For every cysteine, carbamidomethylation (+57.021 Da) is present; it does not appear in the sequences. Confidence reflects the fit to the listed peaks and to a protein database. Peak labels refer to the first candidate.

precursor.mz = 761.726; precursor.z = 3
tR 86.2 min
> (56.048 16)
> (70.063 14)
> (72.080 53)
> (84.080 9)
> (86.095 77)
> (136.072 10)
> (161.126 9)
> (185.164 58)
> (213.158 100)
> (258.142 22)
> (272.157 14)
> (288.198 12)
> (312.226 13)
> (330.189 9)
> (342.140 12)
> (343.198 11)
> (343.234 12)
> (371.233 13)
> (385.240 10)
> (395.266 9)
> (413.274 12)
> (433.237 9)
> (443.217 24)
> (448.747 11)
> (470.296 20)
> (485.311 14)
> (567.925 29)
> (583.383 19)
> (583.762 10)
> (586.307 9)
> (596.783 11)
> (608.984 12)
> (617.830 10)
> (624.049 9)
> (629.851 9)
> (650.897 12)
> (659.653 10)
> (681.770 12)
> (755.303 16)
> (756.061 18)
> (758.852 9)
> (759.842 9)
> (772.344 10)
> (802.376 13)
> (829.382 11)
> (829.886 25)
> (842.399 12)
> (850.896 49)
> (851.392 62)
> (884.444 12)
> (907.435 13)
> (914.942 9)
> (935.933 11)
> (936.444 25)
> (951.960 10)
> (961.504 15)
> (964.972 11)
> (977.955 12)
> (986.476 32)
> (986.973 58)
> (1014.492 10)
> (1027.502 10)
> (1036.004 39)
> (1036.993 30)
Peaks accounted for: nothing assigned
Best hit: no peptide assigned
Neutral mass: 2282.156 Da

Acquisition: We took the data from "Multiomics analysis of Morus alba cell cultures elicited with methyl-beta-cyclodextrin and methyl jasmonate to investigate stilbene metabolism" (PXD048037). Origin (species): Morus alba. Sample details: material: suspension culture cells; extract: total protein, phenol extraction, tryptic digest. The protease here was trypsin. Acquisition: CID on 6550 iFunnel Q-TOF LC/MS.